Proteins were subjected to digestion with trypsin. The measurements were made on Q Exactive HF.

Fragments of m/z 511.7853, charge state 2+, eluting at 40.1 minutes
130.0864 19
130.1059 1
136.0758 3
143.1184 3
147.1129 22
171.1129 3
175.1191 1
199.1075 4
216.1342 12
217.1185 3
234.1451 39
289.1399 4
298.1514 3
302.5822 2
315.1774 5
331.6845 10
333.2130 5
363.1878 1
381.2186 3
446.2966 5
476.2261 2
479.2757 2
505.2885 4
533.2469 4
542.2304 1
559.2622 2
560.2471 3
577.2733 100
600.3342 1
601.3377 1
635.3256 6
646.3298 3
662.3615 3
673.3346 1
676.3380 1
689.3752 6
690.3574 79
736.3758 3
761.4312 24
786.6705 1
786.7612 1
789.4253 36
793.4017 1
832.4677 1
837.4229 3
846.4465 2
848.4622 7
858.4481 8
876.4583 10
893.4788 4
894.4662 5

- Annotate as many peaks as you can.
  y1-NH3	130.0864
y1	147.1129
y2-H2O	216.1342
y2-NH3	217.1185
y2	234.1451
b5++	289.1399
b3-NH3	298.1514
b3	315.1774
y3	333.2130
y4	446.2966
int(GRFD)	476.2261
b5-H2O	559.2622
b5-NH3	560.2471
b5	577.2733
a6	662.3615
b6-NH3	673.3346
b6	690.3574
a7	761.4312
b7	789.4253
a8	848.4622
b8-H2O	858.4481
b8	876.4583

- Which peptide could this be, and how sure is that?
  TGRFDIVSK
Certainty: 99%

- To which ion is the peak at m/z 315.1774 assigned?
  The peak at m/z 315.1774 belongs to b3, i.e. the first 3 residues (TGR), charge 1+.

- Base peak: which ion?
  m/z: 577.2733 | Ion: b5 | Description: the first 5 residues (TGRFD), charge 1+

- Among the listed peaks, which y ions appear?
  y1, y2, y3 and y4.

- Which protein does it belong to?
  Glutamate decarboxylase (KK1_020198, A0A151U9I8), residues 308 to 316 (not unique: other genes encoding it, 4).